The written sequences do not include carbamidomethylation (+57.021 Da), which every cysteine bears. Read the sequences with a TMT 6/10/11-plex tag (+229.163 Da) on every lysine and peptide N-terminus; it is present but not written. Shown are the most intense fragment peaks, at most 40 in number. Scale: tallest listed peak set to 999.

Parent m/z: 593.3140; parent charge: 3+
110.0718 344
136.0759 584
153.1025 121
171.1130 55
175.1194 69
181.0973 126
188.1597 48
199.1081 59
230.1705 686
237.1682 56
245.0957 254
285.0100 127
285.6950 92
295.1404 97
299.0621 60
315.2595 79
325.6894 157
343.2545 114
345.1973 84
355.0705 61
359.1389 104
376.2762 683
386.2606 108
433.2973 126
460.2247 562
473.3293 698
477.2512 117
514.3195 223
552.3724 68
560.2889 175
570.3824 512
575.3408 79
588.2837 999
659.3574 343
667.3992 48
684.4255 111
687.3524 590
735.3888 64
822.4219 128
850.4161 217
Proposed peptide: DDQVYPM[Oxidation]NPPK
Assignment confidence: almost certain
Calculated mass: 1776.9122 Da; Error: +4.5 ppm; Explained intensity: 76%; Bond coverage: 9 of 10; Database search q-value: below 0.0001; Protein match: Myosin-1 (Myh1, Q5SX40); Measured neutral mass: 1776.920 Da
Peak assignments:
y1: 376.2762
y2: 473.3293
y2 2+: 237.1682
y3: 570.3824
y3 2+: 285.6950
y4: 684.4255
b1: 345.1973
b2: 460.2247
b3: 588.2837
b4: 687.3524
b5: 850.4161
y3-H2O: 552.3724
y4-NH3: 667.3992
a3: 560.2889
a4: 659.3574
a5: 822.4219
int(PM[Oxidation]): 245.0957
int(PM[Oxidation]N): 359.1389
imm. Y: 136.0759
tag ion: 230.1705

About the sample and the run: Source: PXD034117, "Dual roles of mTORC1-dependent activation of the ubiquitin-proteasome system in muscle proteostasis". Taxonomy: Mus musculus. Experimental condition: material: skeletal muscle. Digestion was done with trypsin. Run on Q Exactive HF.